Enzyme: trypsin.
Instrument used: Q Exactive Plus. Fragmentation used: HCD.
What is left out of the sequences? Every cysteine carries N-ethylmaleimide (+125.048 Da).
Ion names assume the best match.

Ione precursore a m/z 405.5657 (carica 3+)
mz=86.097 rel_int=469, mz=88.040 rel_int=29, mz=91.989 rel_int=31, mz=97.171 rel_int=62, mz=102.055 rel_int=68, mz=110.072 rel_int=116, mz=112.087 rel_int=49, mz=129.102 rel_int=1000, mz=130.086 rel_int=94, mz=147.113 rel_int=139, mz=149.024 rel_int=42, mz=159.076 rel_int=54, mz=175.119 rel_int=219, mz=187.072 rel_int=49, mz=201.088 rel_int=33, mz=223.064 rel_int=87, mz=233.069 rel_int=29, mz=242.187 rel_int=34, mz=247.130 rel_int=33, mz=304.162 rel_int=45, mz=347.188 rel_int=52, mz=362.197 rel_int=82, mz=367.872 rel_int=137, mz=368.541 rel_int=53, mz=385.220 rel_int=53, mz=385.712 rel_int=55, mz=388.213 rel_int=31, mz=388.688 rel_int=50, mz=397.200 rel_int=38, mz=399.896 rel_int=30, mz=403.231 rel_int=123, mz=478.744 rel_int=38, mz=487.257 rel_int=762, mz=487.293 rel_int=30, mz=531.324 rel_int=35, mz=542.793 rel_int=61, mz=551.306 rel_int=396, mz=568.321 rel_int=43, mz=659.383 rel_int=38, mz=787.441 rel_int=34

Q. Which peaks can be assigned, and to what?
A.
175.12: y1
304.16: y2
403.23: y3
531.32: y4
659.38: y5
787.44: y6
487.26: y8++
551.31: y9++
367.87: y9+++
242.19: b2
385.22: y3-H2O
385.71: y6-NH3++
478.74: y8-NH3++
542.79: y9-NH3++
399.90: parent-NH3+++
159.08: GE-CO internal
187.07: GE internal
86.10: L/I immonium
102.06: E immonium
112.09: R-NH3 immonium

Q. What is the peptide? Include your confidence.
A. IKGEQQKVER 0.99